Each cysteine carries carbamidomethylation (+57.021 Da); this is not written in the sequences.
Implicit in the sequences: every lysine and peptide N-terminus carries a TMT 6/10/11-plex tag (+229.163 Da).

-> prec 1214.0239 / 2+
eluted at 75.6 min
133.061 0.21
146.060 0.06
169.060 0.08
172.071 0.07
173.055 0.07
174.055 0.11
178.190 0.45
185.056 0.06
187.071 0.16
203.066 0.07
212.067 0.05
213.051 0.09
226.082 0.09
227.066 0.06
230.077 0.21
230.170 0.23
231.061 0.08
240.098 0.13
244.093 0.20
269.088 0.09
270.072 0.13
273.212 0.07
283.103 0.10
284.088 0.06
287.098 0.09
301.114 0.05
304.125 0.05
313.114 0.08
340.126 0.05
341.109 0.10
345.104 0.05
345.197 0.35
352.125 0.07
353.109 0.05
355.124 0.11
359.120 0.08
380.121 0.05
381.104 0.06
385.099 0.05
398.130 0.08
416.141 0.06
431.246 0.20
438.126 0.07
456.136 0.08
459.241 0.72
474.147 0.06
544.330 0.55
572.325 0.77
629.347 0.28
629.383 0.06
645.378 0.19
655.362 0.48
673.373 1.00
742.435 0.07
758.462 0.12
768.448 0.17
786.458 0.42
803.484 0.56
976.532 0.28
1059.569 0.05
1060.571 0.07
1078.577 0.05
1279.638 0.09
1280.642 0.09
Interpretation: DNLTLW(kyn)TSDQQDDDGGEGNN, probability 40%
Observed mass: 2426.033 Da
Assignments:
m/z 133.061: y(1)+
m/z 304.125: y(3)+
m/z 345.197: b(1)+
m/z 459.241: b(2)+
m/z 572.325: b(3)+
m/z 673.373: b(4)+
m/z 786.458: b(5)+
m/z 976.532: b(6)+
m/z 1279.638: b(9)+
m/z 230.077: y(2)-NH3+
m/z 287.098: y(3)-NH3+
m/z 416.141: y(4)-NH3+
m/z 655.362: b(4)-H2O+
m/z 768.448: b(5)-H2O+
m/z 1059.569: b(7)-H2O+
m/z 431.246: a(2)+
m/z 544.330: a(3)+
m/z 645.378: a(4)+
m/z 758.462: a(5)+
m/z 169.060: internal GE-H2O
m/z 172.071: internal GN
m/z 173.055: internal DG
m/z 185.056: internal SD-H2O
m/z 187.071: internal GE
m/z 203.066: internal SD
m/z 231.061: internal DD
m/z 244.093: internal DQ
m/z 283.103: internal EGN-H2O
m/z 301.114: internal EGN
m/z 345.104: internal DDGG
m/z 359.120: internal QDD
m/z 474.147: internal QDDD
m/z 230.170: intact tag
m/z 1060.571: b(7)-H2O+ 13C
m/z 1280.642: b(9)+ 13C

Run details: The biological material was derived from Homo sapiens. enzyme=trypsin. The spectra come from Q Exactive, and fragmentation was by HCD.